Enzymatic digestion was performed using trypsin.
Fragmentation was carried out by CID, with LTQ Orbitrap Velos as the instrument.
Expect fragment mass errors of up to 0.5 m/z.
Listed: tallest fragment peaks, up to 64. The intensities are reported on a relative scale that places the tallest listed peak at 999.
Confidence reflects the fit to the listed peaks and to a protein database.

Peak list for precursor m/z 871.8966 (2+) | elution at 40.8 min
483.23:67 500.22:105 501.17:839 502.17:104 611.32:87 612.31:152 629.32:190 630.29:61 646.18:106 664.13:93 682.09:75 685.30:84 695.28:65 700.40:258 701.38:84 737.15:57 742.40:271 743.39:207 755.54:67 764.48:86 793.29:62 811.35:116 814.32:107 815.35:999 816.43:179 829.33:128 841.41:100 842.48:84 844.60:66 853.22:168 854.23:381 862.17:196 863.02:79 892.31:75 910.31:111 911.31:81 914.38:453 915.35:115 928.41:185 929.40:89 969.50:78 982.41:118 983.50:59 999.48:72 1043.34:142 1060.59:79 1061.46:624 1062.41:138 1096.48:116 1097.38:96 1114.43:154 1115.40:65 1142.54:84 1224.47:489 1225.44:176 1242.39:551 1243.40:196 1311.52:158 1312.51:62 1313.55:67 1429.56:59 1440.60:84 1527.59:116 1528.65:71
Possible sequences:
#1 SQSESYFVDAQPQQ[Deamidated]K (confidence 45%)
#2 SQSESYFVDAQPQ[Deamidated]QK (confidence 40%)
#3 SQSESYFVDAQ[Deamidated]PQQK (confidence 10%)
Peak identities, taking the likeliest candidate:
y4-H2O: 483.23
y4: 501.17
y5-H2O: 611.32
y5: 629.32
y5 13C: 630.29
b6-H2O: 664.13
b6: 682.09
y6: 700.40
y6 13C: 701.38
y13++: 764.48
b7-H2O: 811.35
y7: 815.35
y7 13C: 816.43
b7: 829.33
b8-H2O: 910.31
y8: 914.38
y8 13C: 915.35
b8: 928.41
b8 13C: 929.40
b9: 1043.34
y9: 1061.46
y9 13C: 1062.41
b10-H2O: 1096.48
b10: 1114.43
b10 13C: 1115.40
y10: 1224.47
b11: 1242.39
b11 13C: 1243.40
y11: 1311.52
y11 13C: 1312.51
y12: 1440.60
y13: 1527.59
y13 13C: 1528.65